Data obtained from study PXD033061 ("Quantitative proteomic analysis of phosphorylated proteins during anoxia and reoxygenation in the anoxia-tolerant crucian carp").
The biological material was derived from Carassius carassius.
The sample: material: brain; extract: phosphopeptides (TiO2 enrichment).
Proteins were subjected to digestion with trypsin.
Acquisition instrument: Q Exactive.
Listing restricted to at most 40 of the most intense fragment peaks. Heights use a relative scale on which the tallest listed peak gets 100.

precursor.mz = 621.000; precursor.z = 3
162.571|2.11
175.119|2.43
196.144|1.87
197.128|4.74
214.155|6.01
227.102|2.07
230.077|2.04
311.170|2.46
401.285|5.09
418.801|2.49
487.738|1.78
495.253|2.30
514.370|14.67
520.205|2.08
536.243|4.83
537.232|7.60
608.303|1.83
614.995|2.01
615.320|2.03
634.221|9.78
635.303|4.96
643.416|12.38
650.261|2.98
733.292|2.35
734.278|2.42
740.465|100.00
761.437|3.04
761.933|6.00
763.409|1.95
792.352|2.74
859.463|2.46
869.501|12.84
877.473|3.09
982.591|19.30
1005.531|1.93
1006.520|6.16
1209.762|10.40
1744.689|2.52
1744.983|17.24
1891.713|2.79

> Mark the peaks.
* 175.12 = y1
* 214.16 = a2
* 227.10 = internal EP
* 311.17 = b3-98
* 401.29 = y3
* 487.74 = b8-18^2
* 514.37 = y4
* 615.00 = precursor-18^3
* 615.32 = precursor-17^3
* 634.22 = b5-18
* 643.42 = y5
* 733.29 = b6-18
* 734.28 = b6-17
* 740.47 = y6
* 761.44 = y13-98^2
* 869.50 = y7
* 982.59 = y8
* 1209.76 = y10

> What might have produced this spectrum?
QIS[Phospho]QDVKLEPEILLR (99%)

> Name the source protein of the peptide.
AMP deaminase (LOC113064660, A0A6P6M3U3, Carassius auratus), residues 111 to 125; it is shared, with other genes numbering 2.

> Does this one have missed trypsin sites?
Missed cleavage count: 1; located after K7.

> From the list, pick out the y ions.
y1, y3, y4, y5, y6, y7, y8 and y10.